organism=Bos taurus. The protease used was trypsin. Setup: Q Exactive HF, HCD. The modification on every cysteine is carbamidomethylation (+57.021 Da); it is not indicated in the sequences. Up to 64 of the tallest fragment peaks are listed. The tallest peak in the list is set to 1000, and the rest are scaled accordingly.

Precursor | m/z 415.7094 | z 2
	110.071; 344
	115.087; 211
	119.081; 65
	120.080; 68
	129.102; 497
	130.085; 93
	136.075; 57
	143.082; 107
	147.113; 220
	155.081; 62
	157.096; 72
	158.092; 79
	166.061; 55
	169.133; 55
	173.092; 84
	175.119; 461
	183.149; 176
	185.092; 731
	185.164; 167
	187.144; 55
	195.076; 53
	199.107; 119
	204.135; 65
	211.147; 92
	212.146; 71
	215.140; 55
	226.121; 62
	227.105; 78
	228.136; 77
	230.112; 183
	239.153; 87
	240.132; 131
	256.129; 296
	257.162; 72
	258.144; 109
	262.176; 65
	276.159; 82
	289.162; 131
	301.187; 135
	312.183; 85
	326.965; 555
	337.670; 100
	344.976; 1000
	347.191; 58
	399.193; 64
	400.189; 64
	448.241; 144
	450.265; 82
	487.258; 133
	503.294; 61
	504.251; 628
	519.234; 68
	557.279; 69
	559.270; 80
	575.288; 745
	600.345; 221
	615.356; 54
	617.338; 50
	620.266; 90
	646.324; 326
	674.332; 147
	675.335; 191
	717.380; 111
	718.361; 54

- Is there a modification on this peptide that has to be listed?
  Yes: acetylation on the N-terminus.

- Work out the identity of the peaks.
  175.119 y(1) +R, 289.162 y(3) +GG, 504.251 y(5) +SQ, 575.288 y(6) +A, 646.324 y(7) +A, 185.092 b(2) +[+42.0106]-AA, 256.129 b(3) +A, 158.092 y(1)-NH3, 400.189 y(4)-NH3, 557.279 y(6)-H2O, 157.096 a(2), 228.136 a(3), 230.112 int. AAS

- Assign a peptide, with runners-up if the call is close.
  [+42.0106]-AAAASQGGR [confident]

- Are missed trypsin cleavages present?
  The peptide contains none.